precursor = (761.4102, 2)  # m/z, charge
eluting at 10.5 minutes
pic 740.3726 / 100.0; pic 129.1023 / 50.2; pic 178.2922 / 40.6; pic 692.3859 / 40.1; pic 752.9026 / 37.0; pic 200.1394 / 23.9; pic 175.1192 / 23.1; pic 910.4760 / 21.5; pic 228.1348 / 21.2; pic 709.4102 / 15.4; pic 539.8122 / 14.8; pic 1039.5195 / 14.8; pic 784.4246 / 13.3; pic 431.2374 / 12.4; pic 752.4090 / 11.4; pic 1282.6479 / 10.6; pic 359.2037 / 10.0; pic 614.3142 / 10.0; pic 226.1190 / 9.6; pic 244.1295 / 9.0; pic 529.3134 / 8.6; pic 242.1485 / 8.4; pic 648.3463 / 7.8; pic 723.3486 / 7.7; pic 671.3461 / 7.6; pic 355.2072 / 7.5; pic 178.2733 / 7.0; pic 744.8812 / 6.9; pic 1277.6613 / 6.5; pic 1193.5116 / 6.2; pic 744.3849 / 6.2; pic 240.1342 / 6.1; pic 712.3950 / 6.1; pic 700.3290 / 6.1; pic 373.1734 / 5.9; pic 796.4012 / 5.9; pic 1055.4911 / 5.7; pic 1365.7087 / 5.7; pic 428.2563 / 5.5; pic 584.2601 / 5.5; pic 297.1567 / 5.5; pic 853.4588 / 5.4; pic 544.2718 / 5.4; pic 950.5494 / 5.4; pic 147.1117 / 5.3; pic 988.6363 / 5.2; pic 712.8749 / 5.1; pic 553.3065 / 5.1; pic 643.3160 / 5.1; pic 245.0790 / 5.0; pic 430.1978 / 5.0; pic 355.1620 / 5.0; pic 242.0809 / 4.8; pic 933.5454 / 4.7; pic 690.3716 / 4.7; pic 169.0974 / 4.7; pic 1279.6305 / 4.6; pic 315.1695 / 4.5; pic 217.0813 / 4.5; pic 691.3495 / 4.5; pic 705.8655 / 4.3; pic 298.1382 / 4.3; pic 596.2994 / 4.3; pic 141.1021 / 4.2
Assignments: 175.1192 = y1 | 359.2037 = y3 | 709.4102 = y6 | 950.5494 = y9 | 539.8122 = y10^2+ | 228.1348 = b2 | 315.1695 = b3 | 700.3290 = b7 | 910.4760 = b9 | 692.3859 = y6-NH3 | 1277.6613 = y12-NH3 | 297.1567 = b3-H2O | 298.1382 = b3-NH3 | 200.1394 = a2 | 752.4090 = p-H2O^2+ | 752.9026 = p-NH3^2+ | 242.1485 = int GAL
Putative IDs:
  NLSEQGALPPRPSR 0.99
Modifications: none; Formula: C64H108N22O21; Error: -0.1 ppm; Matched intensity: 35%; Bond coverage: 9 of 13; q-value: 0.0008; Stretches of unproven order: N1-L2, G6-A7, P10-R11, P12-S13

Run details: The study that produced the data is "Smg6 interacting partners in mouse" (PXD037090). The sample was prepared from Mus musculus. The sample: material: chromatoid body from testis; genotype: control (Smg6 floxed, Ngn3-Cre negative); extract: DDX4 immunoprecipitation (chromatoid body isolation). Protease for the digest: trypsin. These are HCD spectra acquired on LTQ Orbitrap Elite.